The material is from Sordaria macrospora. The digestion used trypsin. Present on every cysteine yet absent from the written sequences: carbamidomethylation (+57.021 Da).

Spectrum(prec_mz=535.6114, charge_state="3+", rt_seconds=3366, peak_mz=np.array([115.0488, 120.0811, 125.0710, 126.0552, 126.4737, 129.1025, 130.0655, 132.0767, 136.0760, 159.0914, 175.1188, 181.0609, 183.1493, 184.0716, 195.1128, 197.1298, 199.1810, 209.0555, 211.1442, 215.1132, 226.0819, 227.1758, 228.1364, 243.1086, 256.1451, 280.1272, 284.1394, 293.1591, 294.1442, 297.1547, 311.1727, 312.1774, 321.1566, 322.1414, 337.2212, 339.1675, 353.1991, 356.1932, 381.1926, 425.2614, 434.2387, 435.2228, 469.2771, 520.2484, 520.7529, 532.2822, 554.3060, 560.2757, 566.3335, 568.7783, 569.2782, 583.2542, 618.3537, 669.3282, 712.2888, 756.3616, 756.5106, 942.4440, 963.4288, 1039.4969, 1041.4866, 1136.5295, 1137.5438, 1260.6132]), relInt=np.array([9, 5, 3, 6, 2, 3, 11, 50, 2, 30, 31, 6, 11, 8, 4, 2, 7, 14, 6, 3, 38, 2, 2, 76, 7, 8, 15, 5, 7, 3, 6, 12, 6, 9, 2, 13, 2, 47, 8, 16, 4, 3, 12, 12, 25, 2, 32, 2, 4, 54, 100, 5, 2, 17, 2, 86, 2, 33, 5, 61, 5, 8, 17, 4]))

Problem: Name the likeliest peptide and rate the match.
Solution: NQLLPPWSDELHR - 0.99

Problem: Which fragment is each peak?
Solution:
m/z 159.0914: imm(W)
m/z 175.1188: y1
m/z 183.1493: int(LP-CO)
m/z 195.1128: int(PP)
m/z 199.1810: int(LL-CO)
m/z 211.1442: int(LP)
m/z 215.1132: a2
m/z 226.0819: b2-NH3
m/z 227.1758: int(LL)
m/z 243.1086: b2
m/z 256.1451: int(PW-CO)
m/z 284.1394: int(PW)
m/z 312.1774: y2
m/z 339.1675: b3-NH3
m/z 356.1932: b3
m/z 381.1926: int(PPW)
m/z 425.2614: y3
m/z 469.2771: b4
m/z 520.2484: y8^2
m/z 554.3060: y4
m/z 566.3335: b5
m/z 568.7783: y9^2
m/z 583.2542: int(PPWSD)
m/z 669.3282: y5
m/z 712.2888: int(PPWSDE)
m/z 756.3616: y6
m/z 942.4440: y7
m/z 1039.4969: y8

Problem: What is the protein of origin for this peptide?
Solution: UBA domain-containing protein (SMACR_07551, A0A8S8ZZB0), residues 297 to 309.

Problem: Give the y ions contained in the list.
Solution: y1, y2, y3, y4, y5, y6, y7, y8 and y9.

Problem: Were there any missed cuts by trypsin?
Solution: No, none.

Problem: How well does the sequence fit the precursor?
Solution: The error is +1.0 ppm relative to the theoretical m/z of 535.6108.